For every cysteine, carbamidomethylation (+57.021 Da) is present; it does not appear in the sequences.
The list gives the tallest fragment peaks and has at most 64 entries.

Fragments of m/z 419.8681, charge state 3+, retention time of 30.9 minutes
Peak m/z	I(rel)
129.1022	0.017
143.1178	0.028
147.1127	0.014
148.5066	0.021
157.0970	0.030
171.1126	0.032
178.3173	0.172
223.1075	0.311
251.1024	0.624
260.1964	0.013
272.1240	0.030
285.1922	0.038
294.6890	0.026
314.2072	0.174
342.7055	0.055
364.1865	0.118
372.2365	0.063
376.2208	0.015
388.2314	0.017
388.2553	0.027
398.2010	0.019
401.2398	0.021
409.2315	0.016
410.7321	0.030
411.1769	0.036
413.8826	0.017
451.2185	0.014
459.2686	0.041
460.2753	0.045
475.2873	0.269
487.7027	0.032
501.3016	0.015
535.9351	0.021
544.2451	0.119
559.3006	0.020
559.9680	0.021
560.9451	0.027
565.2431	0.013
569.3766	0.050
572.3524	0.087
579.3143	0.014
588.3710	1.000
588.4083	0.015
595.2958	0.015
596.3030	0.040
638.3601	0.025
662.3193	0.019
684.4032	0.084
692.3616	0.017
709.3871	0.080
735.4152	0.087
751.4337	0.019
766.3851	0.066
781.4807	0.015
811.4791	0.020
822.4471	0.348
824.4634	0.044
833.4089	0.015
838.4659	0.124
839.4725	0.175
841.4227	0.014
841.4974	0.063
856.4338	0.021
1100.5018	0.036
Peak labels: 487.70 = y8^2; 544.25 = y9^2; 171.11 = b2; 501.30 = c5; 638.36 = c6; 856.43 = c8; 1100.50 = c10; 143.12 = a2
Putative IDs: {"GLLAEHMSDER": 0.90}
Modified residues: none
Calculated mass: 1256.5819 Da
Matched intensity: 6%
Backbone bonds with an ion: 6 of 10
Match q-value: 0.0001
Measured neutral mass: 1256.582 Da
Residues the ladder does not order: G1-L2, A4-E5, M7-S8, D9-E10
Probably co-isolated: SYISQLK, 2+, precursor 419.74. Ions: 147.11 = y1; 251.10 = b2; 260.20 = y2; 364.19 = b3; 388.26 = y3; 451.22 = b4; 475.29 = y4; 588.37 = y5; 692.36 = b6; 751.43 = y6

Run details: Recorded for this sample: organism: Homo sapiens; method: Orbitrap Fusion Lumos, trypsin digest, EThcD. The protease here was trypsin. Fragmentation technique: EThcD.